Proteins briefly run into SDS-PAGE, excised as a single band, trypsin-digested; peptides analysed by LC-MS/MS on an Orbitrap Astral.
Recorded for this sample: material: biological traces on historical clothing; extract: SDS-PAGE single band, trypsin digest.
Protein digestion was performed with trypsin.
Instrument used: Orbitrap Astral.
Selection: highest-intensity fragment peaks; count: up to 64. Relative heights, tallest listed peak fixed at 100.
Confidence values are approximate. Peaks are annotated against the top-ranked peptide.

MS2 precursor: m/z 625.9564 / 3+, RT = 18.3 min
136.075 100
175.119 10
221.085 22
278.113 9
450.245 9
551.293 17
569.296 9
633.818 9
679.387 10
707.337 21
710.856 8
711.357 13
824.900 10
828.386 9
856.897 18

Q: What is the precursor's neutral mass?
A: 1874.847 Da; that is (m/z − 1.00728) times 3.

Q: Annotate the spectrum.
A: 175.119 -> y1+ +R; 450.245 -> y4+ +GFA; 551.293 -> y5+ +T; 679.387 -> y6+ +K; 569.296 -> y10++; 633.818 -> y11++ +E; 707.337 -> y12++ +M[+15.9949]; 828.386 -> y15++ +GNA; 856.897 -> y16++ +G; 278.113 -> b3+ +YGG; 824.900 -> y16-CH4SO++; 136.075 -> imm(Y)

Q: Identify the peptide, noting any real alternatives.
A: YGGNAM[+15.9949]ESEELKTGFAR
Estimated confidence: 99%